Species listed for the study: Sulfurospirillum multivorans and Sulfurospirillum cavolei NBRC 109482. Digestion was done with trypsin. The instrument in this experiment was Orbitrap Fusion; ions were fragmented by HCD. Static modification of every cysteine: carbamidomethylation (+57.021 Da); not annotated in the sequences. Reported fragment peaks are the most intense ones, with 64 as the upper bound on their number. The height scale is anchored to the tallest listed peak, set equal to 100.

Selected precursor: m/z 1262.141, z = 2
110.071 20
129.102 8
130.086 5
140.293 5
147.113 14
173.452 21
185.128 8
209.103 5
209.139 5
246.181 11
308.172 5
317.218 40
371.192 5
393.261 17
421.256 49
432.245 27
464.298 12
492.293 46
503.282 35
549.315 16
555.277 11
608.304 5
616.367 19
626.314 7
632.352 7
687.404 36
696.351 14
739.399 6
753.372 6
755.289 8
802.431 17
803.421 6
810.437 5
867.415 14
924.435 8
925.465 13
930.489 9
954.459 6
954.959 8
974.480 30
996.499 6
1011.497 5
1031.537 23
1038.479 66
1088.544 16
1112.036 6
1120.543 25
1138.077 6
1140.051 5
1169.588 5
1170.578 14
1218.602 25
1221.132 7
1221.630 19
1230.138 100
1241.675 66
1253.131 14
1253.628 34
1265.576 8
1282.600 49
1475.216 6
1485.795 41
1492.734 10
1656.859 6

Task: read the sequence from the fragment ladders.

Given a precursor m/z of 1262.141 and a charge of 2+, the neutral mass equals 2522.267 Da.

y ions, from the C-terminus, starting at water plus a proton (19.018):
y1 147.113: +128.095 = K
y2 246.181: +99.068 = V
y3 317.218: +71.037 = A
y4 432.245: +115.027 = D
y5 503.282: +71.037 = A
y6 616.367: +113.085 = L/I
y7 687.404: +71.037 = A
y8 802.431: +115.027 = D
y9 930.489: +128.058 = Q
y10 1031.537: +101.048 = T
y12 1241.675: +210.138 = a gap, perhaps L/I + P
y14 1485.795: +244.120 = a gap, perhaps F + P, or L/I + M
y16 1656.859: +171.064 = a gap, perhaps G + N
From the final y ion to the whole peptide (MH+): 866.42 = a gap, left open

Starting from a proton (1.007), the b series reads from the N-terminus:
b2 185.128: +184.121 = a gap, perhaps A + L/I
b4 421.256: +236.128 = a gap, perhaps H + V
b5 492.293: +71.037 = A
b6 549.315: +57.022 = G
b7 696.351: +147.036 = M(+15.99)
b8 753.372: +57.021 = G
b9 867.415: +114.043 = N
b10 924.435: +57.020 = G
b11 1038.479: +114.044 = N
b13 1282.600: +244.121 = a gap, perhaps F + P, or L/I + M
b15 1492.734: +210.134 = a gap, perhaps L/I + P

These steps get as far as <gap 184.121><gap 236.128>AGM[+15.9949]GNGN<gap 244.121><gap 210.134>TQDALADAVK, leaving the gaps open. L = Leu or Ile.

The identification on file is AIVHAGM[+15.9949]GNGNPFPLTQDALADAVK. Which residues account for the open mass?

184.121: AI, 184.121 by calculation
236.128: VH, 236.127 by calculation
244.121: PF, 244.121 by calculation
210.134: PL, 210.137 by calculation
The peptide's calculated mass is 2522.259 Da.

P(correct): 99%
Peak identities: 110.07 imm. H, 129.10 y1-H2O+, 130.09 y1-NH3+, 147.11 y1+, 185.13 b2+, 209.10 internal-HA, 246.18 y2+, 308.17 internal-VHA, 317.22 y3+, 371.19 internal-DALA, 393.26 a4+, 421.26 b4+, 432.25 y4+, 464.30 a5+, 492.29 b5+, 503.28 y5+, 549.32 b6+, 555.28 internal-PLTQD, 616.37 y6+, 626.31 internal-PLTQDA, 632.35 b7-CH4SO+, 687.40 y7+, 696.35 b7+, 753.37 b8+, 802.43 y8+, 803.42 b9-CH4SO+, 867.42 b9+, 924.44 b10+, 930.49 y9+, 954.46 b19++, 954.96 b19++ iso1, 974.48 b11-CH4SO+, 1031.54 y10+, 1038.48 b11+, 1088.54 y22-CH4SO++, 1112.04 y22-NH3++, 1120.54 y22++, 1218.60 b13-CH4SO+, 1230.14 p-CH4SO++, 1241.68 y12+, 1253.13 p-H2O++, 1253.63 p-NH3++, 1265.58 b13-NH3+, 1282.60 b13+, 1485.80 y14+, 1492.73 b15+, 1656.86 y16+